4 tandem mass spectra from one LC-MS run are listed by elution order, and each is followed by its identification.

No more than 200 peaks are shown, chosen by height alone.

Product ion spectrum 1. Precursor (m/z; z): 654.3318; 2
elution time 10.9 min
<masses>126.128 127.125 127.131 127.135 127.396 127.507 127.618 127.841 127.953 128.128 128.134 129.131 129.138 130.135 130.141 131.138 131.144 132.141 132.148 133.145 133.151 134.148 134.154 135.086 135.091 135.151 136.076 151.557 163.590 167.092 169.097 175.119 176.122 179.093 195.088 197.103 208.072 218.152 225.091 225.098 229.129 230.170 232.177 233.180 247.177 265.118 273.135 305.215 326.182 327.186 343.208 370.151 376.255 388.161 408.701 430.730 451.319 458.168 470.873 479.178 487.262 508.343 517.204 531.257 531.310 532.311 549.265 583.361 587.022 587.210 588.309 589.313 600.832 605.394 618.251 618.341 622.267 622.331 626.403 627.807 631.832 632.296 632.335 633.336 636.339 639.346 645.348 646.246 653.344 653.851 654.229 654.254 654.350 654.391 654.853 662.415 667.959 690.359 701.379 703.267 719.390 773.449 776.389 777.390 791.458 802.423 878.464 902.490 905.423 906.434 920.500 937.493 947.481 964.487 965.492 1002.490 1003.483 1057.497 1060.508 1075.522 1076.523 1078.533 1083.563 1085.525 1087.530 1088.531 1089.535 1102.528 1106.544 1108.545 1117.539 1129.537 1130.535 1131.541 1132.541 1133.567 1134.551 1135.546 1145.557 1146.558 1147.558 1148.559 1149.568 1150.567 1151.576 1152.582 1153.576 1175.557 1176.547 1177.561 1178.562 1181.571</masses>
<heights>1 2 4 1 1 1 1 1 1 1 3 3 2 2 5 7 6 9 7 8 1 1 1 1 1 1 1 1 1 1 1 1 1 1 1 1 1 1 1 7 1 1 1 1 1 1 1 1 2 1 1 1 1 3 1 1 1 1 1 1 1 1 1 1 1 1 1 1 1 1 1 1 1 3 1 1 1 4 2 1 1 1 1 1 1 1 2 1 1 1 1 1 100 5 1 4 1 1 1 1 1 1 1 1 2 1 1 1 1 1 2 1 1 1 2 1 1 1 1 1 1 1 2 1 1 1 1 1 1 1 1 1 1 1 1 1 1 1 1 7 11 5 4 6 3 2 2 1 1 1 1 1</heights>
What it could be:
* SHYEEGPGK(+304.21) | very strong, 99%
Matched intensity: 32% | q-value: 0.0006 | Order not fixed by the main ion series: S1-H2
Identified fragments:
- 126.128: reporter
- 127.125: reporter
- 127.131: reporter
- 127.135: reporter
- 128.128: reporter
- 128.134: reporter
- 129.131: reporter
- 129.138: reporter
- 130.135: reporter
- 130.141: reporter
- 131.138: reporter
- 131.144: reporter
- 132.141: reporter
- 132.148: reporter
- 133.145: reporter
- 133.151: reporter
- 134.148: reporter
- 134.154: reporter
- 135.151: reporter
- 136.076: immonium Y
- 197.103: a(2)
- 225.098: b(2)
- 305.215: cleaved tag
- 370.151: b(3)-H2O
- 388.161: b(3)
- 451.319: y(1)
- 479.178: int(YEEG)
- 508.343: y(2)
- 517.204: b(4)
- 605.394: y(3)
- 618.251: a(5)
- 646.246: b(5)
- 662.415: y(4)
- 703.267: b(6)
- 773.449: y(5)-H2O
- 791.458: y(5)
- 902.490: y(6)-H2O
- 920.500: y(6)
- 1083.563: y(7)

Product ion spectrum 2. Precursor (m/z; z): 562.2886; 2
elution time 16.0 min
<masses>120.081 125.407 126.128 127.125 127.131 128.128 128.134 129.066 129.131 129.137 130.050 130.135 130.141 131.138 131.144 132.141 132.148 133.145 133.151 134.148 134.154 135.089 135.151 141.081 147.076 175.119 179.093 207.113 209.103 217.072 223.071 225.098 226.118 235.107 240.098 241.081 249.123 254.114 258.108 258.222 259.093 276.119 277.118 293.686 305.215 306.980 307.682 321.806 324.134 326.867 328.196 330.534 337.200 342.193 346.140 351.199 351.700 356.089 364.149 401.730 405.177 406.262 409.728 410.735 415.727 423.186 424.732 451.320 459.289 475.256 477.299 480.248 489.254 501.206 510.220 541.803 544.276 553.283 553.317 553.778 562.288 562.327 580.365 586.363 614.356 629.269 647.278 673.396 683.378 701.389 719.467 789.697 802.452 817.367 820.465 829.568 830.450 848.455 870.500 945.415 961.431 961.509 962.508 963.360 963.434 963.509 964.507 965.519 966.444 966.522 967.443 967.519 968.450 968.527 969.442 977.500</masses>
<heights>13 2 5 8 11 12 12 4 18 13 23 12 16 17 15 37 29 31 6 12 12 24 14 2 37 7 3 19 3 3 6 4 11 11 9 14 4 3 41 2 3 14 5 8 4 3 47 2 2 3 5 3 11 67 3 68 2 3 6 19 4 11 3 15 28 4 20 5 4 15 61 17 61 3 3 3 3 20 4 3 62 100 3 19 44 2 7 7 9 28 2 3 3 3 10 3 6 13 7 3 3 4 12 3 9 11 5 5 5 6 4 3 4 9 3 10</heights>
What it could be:
* (+304.21)-TAHSFEQ | very strong, 99%
Matched intensity: 69% | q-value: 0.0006 | Order not fixed by the main ion series: none
Identified fragments:
- 120.081: immonium F
- 126.128: reporter
- 127.125: reporter
- 127.131: reporter
- 128.128: reporter
- 128.134: reporter
- 129.066: y(1)-H2O
- 129.131: reporter
- 129.137: reporter
- 130.135: reporter
- 130.141: reporter
- 131.138: reporter
- 131.144: reporter
- 132.141: reporter
- 132.148: reporter
- 133.145: reporter
- 133.151: reporter
- 134.148: reporter
- 134.154: reporter
- 135.151: reporter
- 147.076: y(1)
- 207.113: int(SF-CO)
- 209.103: int(AH)
- 225.098: int(HS)
- 235.107: int(SF)
- 249.123: int(FE-CO)
- 258.108: y(2)-H2O
- 259.093: y(2)-NH3
- 276.119: y(2)
- 277.118: int(FE)
- 305.215: cleaved tag
- 342.193: b(4)-H2O++
- 346.140: int(SFE-H2O)
- 351.199: b(4)++
- 351.700: b(4)++ M+1
- 364.149: int(SFE)
- 405.177: y(3)-H2O
- 406.262: b(1)
- 415.727: b(5)-H2O++
- 423.186: y(3)
- 424.732: b(5)++
- 459.289: b(2)-H2O
- 477.299: b(2)
- 480.248: b(6)-H2O++
- 489.254: b(6)++
- 501.206: int(HSFE)
- 510.220: y(4)
- 553.283: parent-H2O++
- 562.288: parent++
- 586.363: a(3)
- 614.356: b(3)
- 629.269: y(5)-H2O
- 647.278: y(5)
- 673.396: a(4)
- 683.378: b(4)-H2O
- 701.389: b(4)
- 820.465: a(5)
- 830.450: b(5)-H2O
- 848.455: b(5)
- 977.500: b(6)

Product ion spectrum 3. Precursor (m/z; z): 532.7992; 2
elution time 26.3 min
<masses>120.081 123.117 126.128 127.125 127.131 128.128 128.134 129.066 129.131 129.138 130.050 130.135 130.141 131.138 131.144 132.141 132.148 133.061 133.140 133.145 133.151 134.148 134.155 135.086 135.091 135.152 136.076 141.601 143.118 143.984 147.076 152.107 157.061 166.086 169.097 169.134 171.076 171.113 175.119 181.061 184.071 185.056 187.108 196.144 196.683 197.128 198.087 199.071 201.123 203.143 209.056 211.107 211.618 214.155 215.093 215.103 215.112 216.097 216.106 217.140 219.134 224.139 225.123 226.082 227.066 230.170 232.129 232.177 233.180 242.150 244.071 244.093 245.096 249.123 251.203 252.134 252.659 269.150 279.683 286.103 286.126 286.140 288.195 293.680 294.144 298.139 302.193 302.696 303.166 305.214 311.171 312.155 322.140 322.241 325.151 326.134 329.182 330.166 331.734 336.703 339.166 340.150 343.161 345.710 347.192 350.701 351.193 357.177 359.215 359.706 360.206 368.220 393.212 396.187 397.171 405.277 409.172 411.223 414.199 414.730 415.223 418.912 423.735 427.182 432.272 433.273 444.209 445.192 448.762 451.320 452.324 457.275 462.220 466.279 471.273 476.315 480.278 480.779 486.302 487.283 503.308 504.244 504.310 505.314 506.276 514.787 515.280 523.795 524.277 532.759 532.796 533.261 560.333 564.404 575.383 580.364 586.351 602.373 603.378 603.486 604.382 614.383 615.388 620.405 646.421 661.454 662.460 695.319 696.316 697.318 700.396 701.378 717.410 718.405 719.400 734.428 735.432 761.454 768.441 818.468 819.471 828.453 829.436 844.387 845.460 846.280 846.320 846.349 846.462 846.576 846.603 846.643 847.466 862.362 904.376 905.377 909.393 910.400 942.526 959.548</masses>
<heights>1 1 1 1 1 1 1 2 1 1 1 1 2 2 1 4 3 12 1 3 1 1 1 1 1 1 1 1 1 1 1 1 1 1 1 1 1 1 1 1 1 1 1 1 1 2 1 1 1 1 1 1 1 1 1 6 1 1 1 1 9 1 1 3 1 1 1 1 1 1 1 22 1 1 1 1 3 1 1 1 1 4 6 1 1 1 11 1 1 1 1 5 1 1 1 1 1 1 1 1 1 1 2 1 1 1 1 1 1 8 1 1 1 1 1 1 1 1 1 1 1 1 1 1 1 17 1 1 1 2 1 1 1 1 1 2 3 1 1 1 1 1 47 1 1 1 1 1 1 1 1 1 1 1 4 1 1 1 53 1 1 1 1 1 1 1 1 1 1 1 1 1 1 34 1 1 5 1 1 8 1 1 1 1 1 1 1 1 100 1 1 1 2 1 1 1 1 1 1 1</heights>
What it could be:
* (+304.21)-QAVDQIS | very strong, 98%
Matched intensity: 77% | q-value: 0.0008 | Order not fixed by the main ion series: none
Identified fragments:
- 126.128: reporter
- 127.125: reporter
- 127.131: reporter
- 128.128: reporter
- 128.134: reporter
- 129.131: reporter
- 129.138: reporter
- 130.135: reporter
- 130.141: reporter
- 131.138: reporter
- 131.144: reporter
- 132.141: reporter
- 132.148: reporter
- 133.140: reporter
- 133.145: reporter
- 133.151: reporter
- 134.148: reporter
- 134.155: reporter
- 135.152: reporter
- 143.118: int(AV-CO)
- 171.113: int(AV)
- 187.108: int(VD-CO)
- 201.123: y(2)-H2O
- 214.155: int(QI-CO)
- 215.103: int(VD)
- 216.097: int(DQ-CO)
- 216.106: int(VD) M+1
- 219.134: y(2)
- 242.150: int(QI)
- 244.093: int(DQ)
- 245.096: int(DQ) M+1
- 286.140: int(AVD)
- 305.214: cleaved tag
- 329.182: y(3)-H2O
- 330.166: y(3)-NH3
- 343.161: int(VDQ)
- 347.192: y(3)
- 357.177: int(DQI)
- 405.277: a(1)
- 414.199: int(AVDQ)
- 433.273: b(1)
- 444.209: y(4)-H2O
- 445.192: y(4)-NH3
- 462.220: y(4)
- 476.315: a(2)
- 486.302: b(2)-H2O
- 487.283: b(2)-NH3
- 504.310: b(2)
- 505.314: b(2) M+1
- 523.795: parent-H2O++
- 532.796: parent++
- 575.383: a(3)
- 586.351: b(3)-NH3
- 603.378: b(3)
- 604.382: b(3) M+1
- 700.396: b(4)-H2O
- 701.378: b(4)-NH3
- 718.405: b(4)
- 818.468: a(5)
- 819.471: a(5) M+1
- 828.453: b(5)-H2O
- 829.436: b(5)-NH3
- 846.462: b(5)
- 942.526: b(6)-NH3
- 959.548: b(6)

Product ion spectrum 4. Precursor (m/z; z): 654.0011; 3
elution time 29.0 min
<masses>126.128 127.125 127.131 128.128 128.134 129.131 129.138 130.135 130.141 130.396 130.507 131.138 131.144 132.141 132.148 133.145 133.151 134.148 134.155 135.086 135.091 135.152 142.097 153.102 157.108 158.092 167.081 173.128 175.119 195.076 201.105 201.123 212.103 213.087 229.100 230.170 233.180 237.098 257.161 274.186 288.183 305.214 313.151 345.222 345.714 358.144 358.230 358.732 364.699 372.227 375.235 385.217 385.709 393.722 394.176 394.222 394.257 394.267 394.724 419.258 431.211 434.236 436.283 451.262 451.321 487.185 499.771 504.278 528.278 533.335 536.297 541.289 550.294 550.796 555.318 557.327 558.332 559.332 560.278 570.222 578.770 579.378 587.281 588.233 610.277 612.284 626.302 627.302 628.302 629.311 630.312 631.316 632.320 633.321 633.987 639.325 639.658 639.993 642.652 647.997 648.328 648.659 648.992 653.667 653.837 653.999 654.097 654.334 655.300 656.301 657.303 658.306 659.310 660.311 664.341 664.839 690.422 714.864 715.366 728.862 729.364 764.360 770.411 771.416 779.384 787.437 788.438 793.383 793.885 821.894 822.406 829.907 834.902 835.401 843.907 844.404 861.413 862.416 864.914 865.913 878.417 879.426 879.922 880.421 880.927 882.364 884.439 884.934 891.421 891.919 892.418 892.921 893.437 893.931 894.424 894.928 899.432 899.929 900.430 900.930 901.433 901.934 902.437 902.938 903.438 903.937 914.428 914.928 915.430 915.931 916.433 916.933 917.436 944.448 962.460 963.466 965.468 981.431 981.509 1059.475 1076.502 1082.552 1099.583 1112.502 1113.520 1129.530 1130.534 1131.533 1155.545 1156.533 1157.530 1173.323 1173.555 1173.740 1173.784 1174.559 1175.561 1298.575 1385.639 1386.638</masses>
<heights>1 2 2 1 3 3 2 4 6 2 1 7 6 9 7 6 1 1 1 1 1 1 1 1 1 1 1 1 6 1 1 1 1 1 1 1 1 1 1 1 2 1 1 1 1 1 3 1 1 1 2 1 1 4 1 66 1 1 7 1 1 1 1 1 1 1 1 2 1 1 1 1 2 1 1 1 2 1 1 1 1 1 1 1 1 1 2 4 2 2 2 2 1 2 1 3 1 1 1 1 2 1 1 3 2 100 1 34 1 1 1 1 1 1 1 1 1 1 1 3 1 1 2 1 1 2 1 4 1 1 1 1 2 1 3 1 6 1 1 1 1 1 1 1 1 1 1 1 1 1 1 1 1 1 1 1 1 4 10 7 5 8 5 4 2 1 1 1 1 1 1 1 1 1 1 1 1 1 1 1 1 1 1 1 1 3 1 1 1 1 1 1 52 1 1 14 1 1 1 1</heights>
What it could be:
* (+304.21)-NRPDPNTPMEETVR | very strong, 99%
Matched intensity: 78% | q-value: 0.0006 | Order not fixed by the main ion series: P3-D4
Identified fragments:
- 126.128: reporter
- 127.125: reporter
- 127.131: reporter
- 128.128: reporter
- 128.134: reporter
- 129.131: reporter
- 129.138: reporter
- 130.135: reporter
- 130.141: reporter
- 131.138: reporter
- 131.144: reporter
- 132.141: reporter
- 132.148: reporter
- 133.145: reporter
- 133.151: reporter
- 134.148: reporter
- 134.155: reporter
- 135.152: reporter
- 157.108: y(1)-H2O
- 158.092: y(1)-NH3
- 173.128: int(TV-CO)
- 175.119: y(1)
- 201.105: int(PM-CO)
- 201.123: int(TV)
- 212.103: int(PN)
- 213.087: int(PD)
- 229.100: int(PM)
- 257.161: y(2)-NH3
- 274.186: y(2)
- 288.183: b(2)++
- 305.214: cleaved tag
- 313.151: int(PNT)
- 358.144: int(PME)
- 375.235: y(3)
- 385.217: b(4)-H2O++
- 385.709: b(4)-NH3++
- 394.222: b(4)++
- 394.724: b(4)++ M+1
- 419.258: b(1)
- 431.211: y(7)++
- 434.236: b(5)-NH3++
- 487.185: int(PMEE)
- 499.771: b(6)++
- 504.278: y(4)
- 541.289: b(7)-H2O++
- 550.294: b(7)++
- 550.796: b(7)++ M+1
- 558.332: b(2)-NH3
- 559.332: b(2)-NH3 M+1
- 578.770: y(10)-NH3++
- 587.281: y(10)++
- 588.233: int(PMEET)
- 633.321: y(5)
- 647.997: parent-H2O+++
- 648.328: parent-NH3+++
- 648.659: parent-NH3+++ M+1
- 648.992: parent-NH3+++ M+2
- 653.999: parent+++
- 654.334: parent+++ M+1
- 664.341: b(9)++
- 664.839: b(9)++ M+1
- 728.862: b(10)++
- 729.364: b(10)++ M+1
- 764.360: y(6)
- 770.411: b(4)-NH3
- 771.416: b(4)-NH3 M+1
- 787.437: b(4)
- 788.438: b(4) M+1
- 793.383: b(11)++
- 793.885: b(11)++ M+1
- 834.902: b(12)-H2O++
- 835.401: b(12)-H2O++ M+1
- 843.907: b(12)++
- 844.404: b(12)++ M+1
- 861.413: y(7)
- 862.416: y(7) M+1
- 884.439: b(13)-H2O++
- 884.934: b(13)-H2O++ M+1
- 893.437: b(13)++
- 893.931: b(13)++ M+1
- 894.424: b(13)++ M+2
- 894.928: b(13)++ M+3
- 944.448: y(8)-H2O
- 962.460: y(8)
- 963.466: y(8) M+1
- 981.509: b(6)-NH3
- 1059.475: y(9)-NH3
- 1076.502: y(9)
- 1082.552: b(7)-NH3
- 1099.583: b(7)
- 1155.545: y(10)-H2O
- 1156.533: y(10)-NH3
- 1157.530: y(10)-NH3 M+1
- 1173.555: y(10)
- 1174.559: y(10) M+1
- 1175.561: y(10) M+2
- 1385.639: y(12)
- 1386.638: y(12) M+1

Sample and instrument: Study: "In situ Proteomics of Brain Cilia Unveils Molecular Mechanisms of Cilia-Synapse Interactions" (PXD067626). Origin (species): Mus musculus. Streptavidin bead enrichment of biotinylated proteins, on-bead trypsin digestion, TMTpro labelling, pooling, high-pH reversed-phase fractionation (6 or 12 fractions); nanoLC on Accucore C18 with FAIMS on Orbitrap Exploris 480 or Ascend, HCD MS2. Experimental condition: extract: streptavidin-enriched biotinylated proteins; fraction: fraction 2. Proteolytic enzyme: trypsin. The experiment used HCD for fragmentation.